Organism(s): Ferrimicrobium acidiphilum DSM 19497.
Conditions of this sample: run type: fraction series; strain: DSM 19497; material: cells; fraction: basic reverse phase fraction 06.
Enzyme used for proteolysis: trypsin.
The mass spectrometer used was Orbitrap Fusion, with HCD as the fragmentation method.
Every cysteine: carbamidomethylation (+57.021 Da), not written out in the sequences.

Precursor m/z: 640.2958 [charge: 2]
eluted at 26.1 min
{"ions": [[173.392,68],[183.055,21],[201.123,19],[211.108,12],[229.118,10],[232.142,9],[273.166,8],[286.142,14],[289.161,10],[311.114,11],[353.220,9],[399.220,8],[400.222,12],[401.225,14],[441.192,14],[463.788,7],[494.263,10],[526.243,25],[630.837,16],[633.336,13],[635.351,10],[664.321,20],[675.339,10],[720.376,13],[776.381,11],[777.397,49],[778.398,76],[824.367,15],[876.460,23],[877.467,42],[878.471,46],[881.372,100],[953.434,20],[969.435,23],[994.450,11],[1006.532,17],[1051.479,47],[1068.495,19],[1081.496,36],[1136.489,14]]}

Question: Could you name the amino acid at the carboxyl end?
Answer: Arginine, symbol R.

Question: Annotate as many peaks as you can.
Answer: 232.14 [y2]; 289.16 [y3]; 664.32 [y6]; 881.37 [y8]; 441.19 [y8^2]; 994.45 [y9]; 1051.48 [y10]; 526.24 [y10^2]; 229.12 [b2]; 286.14 [b3]; 399.22 [b4]; 211.11 [b2-H2O]; 201.12 [a2]

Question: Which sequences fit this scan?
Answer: EVGLGCNNFGGR - secure, 99%